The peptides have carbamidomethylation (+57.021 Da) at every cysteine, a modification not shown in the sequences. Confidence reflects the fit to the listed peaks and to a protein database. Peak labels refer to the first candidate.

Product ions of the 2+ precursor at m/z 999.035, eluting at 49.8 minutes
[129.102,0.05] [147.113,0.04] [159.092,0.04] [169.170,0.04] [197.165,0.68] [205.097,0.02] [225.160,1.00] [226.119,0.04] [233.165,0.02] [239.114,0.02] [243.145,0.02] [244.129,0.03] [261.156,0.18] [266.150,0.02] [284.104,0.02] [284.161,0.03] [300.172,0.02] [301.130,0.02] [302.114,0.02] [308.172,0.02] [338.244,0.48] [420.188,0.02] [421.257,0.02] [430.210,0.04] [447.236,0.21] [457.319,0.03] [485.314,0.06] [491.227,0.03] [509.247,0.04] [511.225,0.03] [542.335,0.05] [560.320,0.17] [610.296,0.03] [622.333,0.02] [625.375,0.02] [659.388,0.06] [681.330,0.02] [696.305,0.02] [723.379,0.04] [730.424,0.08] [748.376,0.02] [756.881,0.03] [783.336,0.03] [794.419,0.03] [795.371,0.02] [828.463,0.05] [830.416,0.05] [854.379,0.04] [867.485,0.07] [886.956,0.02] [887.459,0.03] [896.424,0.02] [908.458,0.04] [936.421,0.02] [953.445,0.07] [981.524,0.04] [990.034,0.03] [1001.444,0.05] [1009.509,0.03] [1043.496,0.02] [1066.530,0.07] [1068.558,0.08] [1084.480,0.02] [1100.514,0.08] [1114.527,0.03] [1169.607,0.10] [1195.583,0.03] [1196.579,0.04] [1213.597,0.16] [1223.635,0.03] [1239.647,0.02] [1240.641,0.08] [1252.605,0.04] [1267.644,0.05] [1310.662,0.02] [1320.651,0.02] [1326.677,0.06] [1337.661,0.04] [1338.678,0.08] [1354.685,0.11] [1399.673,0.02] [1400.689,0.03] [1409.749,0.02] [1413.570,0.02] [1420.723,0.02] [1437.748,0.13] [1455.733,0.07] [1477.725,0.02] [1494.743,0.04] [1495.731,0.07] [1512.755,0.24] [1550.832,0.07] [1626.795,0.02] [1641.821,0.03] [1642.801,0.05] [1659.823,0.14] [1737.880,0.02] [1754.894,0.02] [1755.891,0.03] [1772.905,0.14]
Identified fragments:
| m/z | ion |
|---|---|
| 147.113 | y1 |
| 261.156 | y2 |
| 447.236 | y3 |
| 560.320 | y4 |
| 659.388 | y5 |
| 730.424 | y6 |
| 867.485 | y7 |
| 981.524 | y8 |
| 1068.558 | y9 |
| 1169.607 | y10 |
| 1240.641 | y11 |
| 1354.685 | y12 |
| 1455.733 | y13 |
| 1512.755 | y14 |
| 756.881 | y14++ |
| 1659.823 | y15 |
| 830.416 | y15++ |
| 1772.905 | y16 |
| 886.956 | y16++ |
| 225.160 | b2 |
| 338.244 | b3 |
| 485.314 | b4 |
| 542.335 | b5 |
| 828.463 | b8 |
| 1267.644 | b12 |
| 1338.678 | b13 |
| 1437.748 | b14 |
| 1550.832 | b15 |
| 129.102 | y1-H2O |
| 243.145 | y2-H2O |
| 244.129 | y2-NH3 |
| 430.210 | y3-NH3 |
| 1337.661 | y12-NH3 |
| 1494.743 | y14-H2O |
| 1495.731 | y14-NH3 |
| 1641.821 | y15-H2O |
| 1642.801 | y15-NH3 |
| 1754.894 | y16-H2O |
| 1755.891 | y16-NH3 |
| 625.375 | b6-H2O |
| 1420.723 | b14-NH3 |
| 197.165 | a2 |
| 457.319 | a4 |
| 1239.647 | a12 |
| 1409.749 | a14 |
| 990.034 | p-H2O++ |
| 205.097 | FG internal |
| 300.172 | IW internal |
| 301.130 | WN internal |
| 308.172 | HAV internal |
| 420.188 | FGTN internal |
| 421.257 | HAVI internal |
| 159.092 | imm(W) |
| 887.459 | y16++ iso1 |
Proposed sequence: [Delta:H(2)C(2)]-VVLFGTNATSNHAVIWNK
Certainty: 85%
Also possible: anything else - 15%
Calculated monoisotopic mass: 1996.0530 Da | Matched intensity: 77% | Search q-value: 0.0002

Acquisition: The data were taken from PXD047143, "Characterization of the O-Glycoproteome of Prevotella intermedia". The sample was sourced from Prevotella intermedia ATCC 25611 = DSM 20706. The sample: strain: ATCC 25611. The protease used was trypsin. MS/MS acquired on Orbitrap Fusion Lumos.